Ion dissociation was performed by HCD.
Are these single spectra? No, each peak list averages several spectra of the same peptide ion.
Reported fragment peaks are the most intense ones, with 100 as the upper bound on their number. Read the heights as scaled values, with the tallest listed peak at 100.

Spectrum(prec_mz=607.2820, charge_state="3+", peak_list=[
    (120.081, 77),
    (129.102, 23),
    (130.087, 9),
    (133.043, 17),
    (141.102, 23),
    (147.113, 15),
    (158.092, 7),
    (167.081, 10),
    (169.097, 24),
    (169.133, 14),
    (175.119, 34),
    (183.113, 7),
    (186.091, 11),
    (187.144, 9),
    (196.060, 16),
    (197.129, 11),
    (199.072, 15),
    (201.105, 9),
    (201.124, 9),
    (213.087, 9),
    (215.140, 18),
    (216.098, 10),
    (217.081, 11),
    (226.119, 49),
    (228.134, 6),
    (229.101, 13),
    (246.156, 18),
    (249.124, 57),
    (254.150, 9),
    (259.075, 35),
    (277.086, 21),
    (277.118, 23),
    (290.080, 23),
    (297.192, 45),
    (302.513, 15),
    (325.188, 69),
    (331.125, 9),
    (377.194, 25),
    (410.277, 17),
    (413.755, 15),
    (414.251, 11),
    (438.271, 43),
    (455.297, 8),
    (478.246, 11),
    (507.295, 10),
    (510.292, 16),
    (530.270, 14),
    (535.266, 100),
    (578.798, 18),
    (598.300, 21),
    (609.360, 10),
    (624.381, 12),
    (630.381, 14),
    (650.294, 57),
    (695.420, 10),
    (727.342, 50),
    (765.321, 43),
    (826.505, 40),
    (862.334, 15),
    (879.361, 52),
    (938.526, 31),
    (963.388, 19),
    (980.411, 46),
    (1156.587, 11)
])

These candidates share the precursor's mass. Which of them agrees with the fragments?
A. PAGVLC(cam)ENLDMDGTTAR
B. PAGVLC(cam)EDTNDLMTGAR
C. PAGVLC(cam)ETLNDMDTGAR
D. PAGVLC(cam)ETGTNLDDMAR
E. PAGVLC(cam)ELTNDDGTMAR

Chosen: E (PAGVLC(cam)ELTNDDGTMAR).

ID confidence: firm
Ion assignments: 133.043 [imm(C(cam))]; 141.102 [a2]; 158.092 [y1-NH3]; 169.097 [b2]; 175.119 [y1]; 187.144 [int(LT-CO)]; 197.129 [int(LT-H2O)]; 215.140 [int(LT)]; 216.098 [int(TN)]; 226.119 [b3]; 228.134 [int(AGV)]; 246.156 [y2]; 290.080 [int(C(cam)E)]; 297.192 [a4]; 325.188 [b4]; 331.125 [int(TND)]; 377.194 [y3]; 410.277 [a5]; 438.271 [b5]; 478.246 [y4]; 535.266 [y5]; 598.300 [b6]; 650.294 [y6]; 727.342 [b7]; 765.321 [y7]; 862.334 [y8-NH3]; 879.361 [y8]; 963.388 [y9-NH3]; 980.411 [y9]